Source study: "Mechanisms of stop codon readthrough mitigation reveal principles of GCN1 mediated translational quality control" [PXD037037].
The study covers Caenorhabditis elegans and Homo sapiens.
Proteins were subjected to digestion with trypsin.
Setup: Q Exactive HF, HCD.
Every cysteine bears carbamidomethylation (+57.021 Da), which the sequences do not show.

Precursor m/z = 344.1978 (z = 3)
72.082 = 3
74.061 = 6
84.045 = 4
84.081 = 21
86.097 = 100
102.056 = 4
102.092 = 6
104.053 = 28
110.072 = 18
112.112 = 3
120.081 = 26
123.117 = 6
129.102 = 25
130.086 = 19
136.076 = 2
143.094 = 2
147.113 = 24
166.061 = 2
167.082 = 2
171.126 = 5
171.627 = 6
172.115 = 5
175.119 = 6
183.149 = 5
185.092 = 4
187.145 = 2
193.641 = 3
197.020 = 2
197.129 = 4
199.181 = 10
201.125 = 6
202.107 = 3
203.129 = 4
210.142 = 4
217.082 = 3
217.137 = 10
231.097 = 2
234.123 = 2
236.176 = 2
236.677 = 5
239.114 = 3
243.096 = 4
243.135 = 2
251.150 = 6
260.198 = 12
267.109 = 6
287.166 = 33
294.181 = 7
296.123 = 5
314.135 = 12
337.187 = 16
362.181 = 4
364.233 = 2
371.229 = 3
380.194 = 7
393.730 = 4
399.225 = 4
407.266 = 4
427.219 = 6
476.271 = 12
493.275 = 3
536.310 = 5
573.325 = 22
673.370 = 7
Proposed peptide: MLLHELFK
Posterior probability: 0.99
Next best: n/a
Mods: none | Intensity explained: 62% | Bonds covered: 6 of 7 | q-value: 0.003 | From protein: A-to-I RNA editing regulator adr-1 (adr-1, Q9U3D6) | Location: 182-189 | Cleavage: one end was not made by the enzyme | Residues the ladder does not order: M1-L2
Labelled peaks: 74.06 = y1(2+), 84.05 = imm(E-H2O), 84.08 = imm(K-NH3), 86.10 = imm(L/I), 102.06 = imm(E), 104.05 = imm(M), 110.07 = imm(H), 120.08 = imm(F), 129.10 = y1-H2O, 130.09 = y1-NH3, 147.11 = y1, 217.14 = a2, 239.11 = internal HE-CO, 243.14 = internal EL, 251.15 = internal LH, 267.11 = internal HE, 294.18 = y2, 337.19 = y5(2+), 362.18 = internal LHE-H2O, 364.23 = internal LLH, 380.19 = internal LHE, 393.73 = y6(2+), 407.27 = y3, 493.28 = internal LLHE, 536.31 = y4, 673.37 = y5